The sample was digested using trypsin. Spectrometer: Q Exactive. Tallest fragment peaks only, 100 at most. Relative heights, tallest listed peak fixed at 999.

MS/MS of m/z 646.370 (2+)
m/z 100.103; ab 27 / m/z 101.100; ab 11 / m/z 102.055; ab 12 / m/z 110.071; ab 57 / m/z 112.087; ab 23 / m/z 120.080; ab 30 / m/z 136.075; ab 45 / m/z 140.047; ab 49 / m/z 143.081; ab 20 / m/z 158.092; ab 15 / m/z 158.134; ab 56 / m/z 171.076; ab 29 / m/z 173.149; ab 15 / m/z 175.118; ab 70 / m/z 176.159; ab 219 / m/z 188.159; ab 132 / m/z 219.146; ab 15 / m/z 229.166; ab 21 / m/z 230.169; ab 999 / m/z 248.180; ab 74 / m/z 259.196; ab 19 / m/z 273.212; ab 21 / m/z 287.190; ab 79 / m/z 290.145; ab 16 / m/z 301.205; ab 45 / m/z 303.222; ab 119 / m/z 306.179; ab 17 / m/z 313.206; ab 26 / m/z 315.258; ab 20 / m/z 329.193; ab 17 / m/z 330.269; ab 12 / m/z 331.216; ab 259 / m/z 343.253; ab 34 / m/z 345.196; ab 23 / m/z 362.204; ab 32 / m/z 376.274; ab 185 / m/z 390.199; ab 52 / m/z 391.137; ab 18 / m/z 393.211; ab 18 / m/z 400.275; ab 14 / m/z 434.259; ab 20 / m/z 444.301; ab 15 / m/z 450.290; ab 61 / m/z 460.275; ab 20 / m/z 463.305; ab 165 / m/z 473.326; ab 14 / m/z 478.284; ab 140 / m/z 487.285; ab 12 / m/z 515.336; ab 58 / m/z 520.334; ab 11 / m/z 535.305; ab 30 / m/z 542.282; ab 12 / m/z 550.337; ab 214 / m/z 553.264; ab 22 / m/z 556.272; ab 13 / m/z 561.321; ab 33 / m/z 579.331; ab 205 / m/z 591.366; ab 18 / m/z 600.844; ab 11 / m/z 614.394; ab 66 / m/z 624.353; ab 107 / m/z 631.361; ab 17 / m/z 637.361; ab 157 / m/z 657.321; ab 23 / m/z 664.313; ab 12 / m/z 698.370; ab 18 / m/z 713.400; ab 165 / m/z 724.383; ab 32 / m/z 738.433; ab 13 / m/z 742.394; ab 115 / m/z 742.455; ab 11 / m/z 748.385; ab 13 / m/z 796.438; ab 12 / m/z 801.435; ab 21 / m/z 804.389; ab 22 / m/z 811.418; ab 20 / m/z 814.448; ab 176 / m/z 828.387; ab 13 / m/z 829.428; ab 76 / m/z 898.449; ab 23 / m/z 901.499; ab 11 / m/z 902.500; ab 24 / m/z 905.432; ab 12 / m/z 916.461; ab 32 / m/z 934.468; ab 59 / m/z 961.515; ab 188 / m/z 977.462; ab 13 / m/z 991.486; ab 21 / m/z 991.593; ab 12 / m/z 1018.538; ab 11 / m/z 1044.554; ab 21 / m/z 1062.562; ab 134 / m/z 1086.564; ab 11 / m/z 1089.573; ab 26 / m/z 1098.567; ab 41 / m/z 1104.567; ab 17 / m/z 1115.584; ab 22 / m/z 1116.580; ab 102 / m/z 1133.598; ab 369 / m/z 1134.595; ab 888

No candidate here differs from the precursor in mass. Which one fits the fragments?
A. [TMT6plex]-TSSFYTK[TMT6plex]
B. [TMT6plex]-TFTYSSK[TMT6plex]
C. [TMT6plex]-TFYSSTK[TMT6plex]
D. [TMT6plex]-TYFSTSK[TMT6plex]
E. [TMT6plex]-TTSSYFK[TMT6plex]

(B)
In terms of matched b and y ions, the counts are 4 for A, 12 for B, 6 for C, 6 for D and 4 for E.

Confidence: 0.99
Assignments:
120.080 → imm F
136.075 → imm Y
230.169 → tag ion
303.222 → a1
331.216 → b1
376.274 → y1
450.290 → a2
460.275 → b2-H2O
463.305 → y2
478.284 → b2
550.337 → y3
561.321 → b3-H2O
579.331 → b3
637.361 → precursor-H2O++
713.400 → y4
724.383 → b4-H2O
742.394 → b4
796.438 → y5-H2O
801.435 → a5
811.418 → b5-H2O
814.448 → y5
829.428 → b5
898.449 → b6-H2O
916.461 → b6
961.515 → y6